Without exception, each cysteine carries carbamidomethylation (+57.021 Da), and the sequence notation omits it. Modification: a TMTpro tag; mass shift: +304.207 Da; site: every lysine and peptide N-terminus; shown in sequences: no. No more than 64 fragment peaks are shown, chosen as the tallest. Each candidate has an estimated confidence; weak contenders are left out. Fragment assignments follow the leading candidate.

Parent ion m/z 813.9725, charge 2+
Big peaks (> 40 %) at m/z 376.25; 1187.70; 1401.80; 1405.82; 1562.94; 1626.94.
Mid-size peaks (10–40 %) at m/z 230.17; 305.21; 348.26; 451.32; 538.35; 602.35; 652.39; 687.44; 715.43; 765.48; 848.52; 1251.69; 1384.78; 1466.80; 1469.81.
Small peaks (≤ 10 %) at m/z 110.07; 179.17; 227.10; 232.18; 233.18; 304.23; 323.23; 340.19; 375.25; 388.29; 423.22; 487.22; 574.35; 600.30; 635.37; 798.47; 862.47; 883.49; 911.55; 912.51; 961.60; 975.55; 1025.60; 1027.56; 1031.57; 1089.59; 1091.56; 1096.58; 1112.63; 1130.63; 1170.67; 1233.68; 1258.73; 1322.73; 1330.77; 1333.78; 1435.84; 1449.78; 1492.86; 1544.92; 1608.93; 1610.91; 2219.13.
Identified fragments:
* 305.21 = intact tag
* 340.19 = PEI internal
* 348.26 = a(1)
* 376.25 = b(1)
* 451.32 = y(1)
* 487.22 = PEIM[Oxidation] internal
* 538.35 = y(2)
* 574.35 = a(3)
* 600.30 = PEIM[Oxidation]L internal
* 602.35 = b(3)
* 635.37 = y(3)-NH3
* 652.39 = y(3)
* 687.44 = a(4)
* 715.43 = b(4)
* 765.48 = y(4)
* 798.47 = b(5)-CH4SO
* 848.52 = y(5)-CH4SO
* 862.47 = b(5)
* 911.55 = b(6)-CH4SO
* 912.51 = y(5)
* 961.60 = y(6)-CH4SO
* 975.55 = b(6)
* 1025.60 = y(6)
* 1089.59 = b(7)
* 1112.63 = b(8)-CH4SO
* 1187.70 = y(8)-CH4SO
* 1233.68 = y(8)-H2O
* 1251.69 = y(8)
* 1626.94 = precursor
Interpretation: APEIM[Oxidation]LNSK, near certain
Modified residues: oxidation on M5
Formula: C59[13C]14H125N13[15N]4O21S
Calculated mass: 1625.9308 Da
Error: -0.2 ppm
Intensity explained: 54%
Bond coverage: 7 of 8
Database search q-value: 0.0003
Observed mass: 1625.930 Da
Residues the ladder does not order: P2-E3

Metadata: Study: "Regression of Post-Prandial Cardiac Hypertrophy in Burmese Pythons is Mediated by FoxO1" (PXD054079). Organism: Python bivittatus. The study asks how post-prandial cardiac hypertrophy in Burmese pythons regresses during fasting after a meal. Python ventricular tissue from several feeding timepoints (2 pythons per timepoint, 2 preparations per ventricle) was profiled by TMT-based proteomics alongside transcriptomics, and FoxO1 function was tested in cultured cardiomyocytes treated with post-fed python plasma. Proteolysis was carried out with trypsin. Instrument: Q Exactive HF-X. Note that fragments of known charge are reported as if singly charged.